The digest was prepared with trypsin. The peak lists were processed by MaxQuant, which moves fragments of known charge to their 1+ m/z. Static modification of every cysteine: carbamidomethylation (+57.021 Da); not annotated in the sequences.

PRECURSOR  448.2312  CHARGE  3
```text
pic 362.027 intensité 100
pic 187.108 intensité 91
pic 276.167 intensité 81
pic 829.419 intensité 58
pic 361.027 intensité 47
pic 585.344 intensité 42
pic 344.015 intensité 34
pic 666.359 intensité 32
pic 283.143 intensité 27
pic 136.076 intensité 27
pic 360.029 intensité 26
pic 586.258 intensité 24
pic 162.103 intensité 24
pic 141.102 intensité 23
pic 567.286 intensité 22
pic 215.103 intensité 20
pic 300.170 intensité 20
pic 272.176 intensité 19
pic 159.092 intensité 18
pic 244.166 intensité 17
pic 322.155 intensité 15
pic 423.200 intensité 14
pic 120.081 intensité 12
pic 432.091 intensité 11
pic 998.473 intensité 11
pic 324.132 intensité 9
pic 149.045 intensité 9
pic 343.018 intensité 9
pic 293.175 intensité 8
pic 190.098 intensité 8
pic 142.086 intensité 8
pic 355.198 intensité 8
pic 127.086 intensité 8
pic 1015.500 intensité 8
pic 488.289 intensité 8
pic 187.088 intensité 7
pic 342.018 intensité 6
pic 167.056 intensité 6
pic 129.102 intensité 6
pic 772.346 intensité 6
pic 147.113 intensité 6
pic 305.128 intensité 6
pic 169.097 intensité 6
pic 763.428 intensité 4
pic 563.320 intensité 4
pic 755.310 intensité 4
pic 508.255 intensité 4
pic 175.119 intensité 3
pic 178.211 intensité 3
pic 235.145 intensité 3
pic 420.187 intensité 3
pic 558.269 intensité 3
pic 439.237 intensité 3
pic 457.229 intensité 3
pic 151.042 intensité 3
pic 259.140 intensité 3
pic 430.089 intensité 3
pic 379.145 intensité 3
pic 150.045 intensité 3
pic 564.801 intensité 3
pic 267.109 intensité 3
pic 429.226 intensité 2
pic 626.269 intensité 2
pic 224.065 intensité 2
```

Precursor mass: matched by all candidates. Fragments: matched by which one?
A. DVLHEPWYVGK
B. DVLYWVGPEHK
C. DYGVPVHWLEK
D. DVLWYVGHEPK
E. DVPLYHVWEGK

D, i.e. DVLWYVGHEPK.

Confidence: near certain
Fragment annotation: 187.108: y3²⁺, 829.419: y7, 666.359: y6, 136.076: imm Y, 567.286: y5, 215.103: b2, 159.092: imm W, 244.166: y2, 423.200: internal VGHE, 998.473: y8-NH3, 324.132: internal GHE, 355.198: y3-H2O, 1015.500: y8, 129.102: y1-H2O, 147.113: y1, 508.255: y8²⁺, 564.801: y9²⁺